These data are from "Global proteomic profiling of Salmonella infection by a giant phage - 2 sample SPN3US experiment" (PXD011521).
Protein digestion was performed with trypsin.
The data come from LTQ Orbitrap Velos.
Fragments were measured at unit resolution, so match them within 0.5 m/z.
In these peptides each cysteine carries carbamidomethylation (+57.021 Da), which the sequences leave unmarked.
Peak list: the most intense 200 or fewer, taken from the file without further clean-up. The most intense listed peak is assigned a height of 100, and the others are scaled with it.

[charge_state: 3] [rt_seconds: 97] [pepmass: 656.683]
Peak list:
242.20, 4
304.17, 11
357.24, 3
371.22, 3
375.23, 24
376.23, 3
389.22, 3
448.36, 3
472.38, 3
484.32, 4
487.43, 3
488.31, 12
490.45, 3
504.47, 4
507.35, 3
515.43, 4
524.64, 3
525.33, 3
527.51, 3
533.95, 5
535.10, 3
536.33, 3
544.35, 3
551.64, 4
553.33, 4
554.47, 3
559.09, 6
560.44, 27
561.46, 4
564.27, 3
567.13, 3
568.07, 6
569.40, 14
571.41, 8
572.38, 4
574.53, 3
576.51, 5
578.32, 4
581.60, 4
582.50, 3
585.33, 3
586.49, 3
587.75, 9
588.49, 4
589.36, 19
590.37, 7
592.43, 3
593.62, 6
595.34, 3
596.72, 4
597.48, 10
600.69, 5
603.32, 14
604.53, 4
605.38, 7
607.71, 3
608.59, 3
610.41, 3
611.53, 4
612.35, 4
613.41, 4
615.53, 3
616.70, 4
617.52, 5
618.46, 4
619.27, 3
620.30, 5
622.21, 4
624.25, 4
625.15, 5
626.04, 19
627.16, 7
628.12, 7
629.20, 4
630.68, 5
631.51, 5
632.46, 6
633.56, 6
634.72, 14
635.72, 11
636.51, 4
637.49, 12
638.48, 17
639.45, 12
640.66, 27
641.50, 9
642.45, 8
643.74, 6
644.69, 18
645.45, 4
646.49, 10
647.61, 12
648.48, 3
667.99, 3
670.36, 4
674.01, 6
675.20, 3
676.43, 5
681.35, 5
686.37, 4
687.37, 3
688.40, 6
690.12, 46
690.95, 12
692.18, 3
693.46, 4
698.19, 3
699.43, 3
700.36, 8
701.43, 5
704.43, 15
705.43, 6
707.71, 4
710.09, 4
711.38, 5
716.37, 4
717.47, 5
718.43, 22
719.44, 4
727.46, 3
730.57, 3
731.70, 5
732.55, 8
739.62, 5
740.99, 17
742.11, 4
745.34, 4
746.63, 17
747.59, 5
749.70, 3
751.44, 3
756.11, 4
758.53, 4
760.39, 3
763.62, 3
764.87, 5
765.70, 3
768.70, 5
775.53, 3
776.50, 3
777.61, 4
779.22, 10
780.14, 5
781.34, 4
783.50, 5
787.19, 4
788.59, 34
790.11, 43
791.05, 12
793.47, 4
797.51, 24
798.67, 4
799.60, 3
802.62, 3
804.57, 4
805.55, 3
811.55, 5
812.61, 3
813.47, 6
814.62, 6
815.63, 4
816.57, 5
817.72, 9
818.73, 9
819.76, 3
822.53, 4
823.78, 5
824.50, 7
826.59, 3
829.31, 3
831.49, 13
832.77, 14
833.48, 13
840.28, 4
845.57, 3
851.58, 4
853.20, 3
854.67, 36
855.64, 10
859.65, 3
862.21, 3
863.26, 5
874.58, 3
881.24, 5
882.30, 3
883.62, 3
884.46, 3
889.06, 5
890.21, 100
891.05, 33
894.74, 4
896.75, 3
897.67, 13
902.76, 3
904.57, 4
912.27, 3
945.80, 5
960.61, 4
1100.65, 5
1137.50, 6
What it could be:
1. KSTAESIVYSALETLAQ[+0.9840]R: fairly high
Formula: C85H142N22O31 | Theoretical neutral mass: 1967.0211 Da | Backbone bonds with an ion: 8 of 17 | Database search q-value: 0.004 | Precursor neutral mass: 1967.027 Da
What each peak is:
- 304.17: y2+
- 375.23: y3+
- 488.31: y4+
- 589.36: y5+
- 718.43: y6+
- 831.49: y7+
- 816.57: b8+
- 569.40: b11++
- 626.04: b12++
- 690.12: b13++
- 740.99: b14++
- 797.51: b15++
- 897.67: b17++
- 571.41: y5-H2O+
- 560.44: b11-H2O++
- 788.59: b15-H2O++
- 700.36: b7-NH3+ or y6-H2O+
- 376.23: y3+ M+1
- 572.38: y5-H2O+ M+1
- 590.37: y5+ M+1
- 719.44: y6+ M+1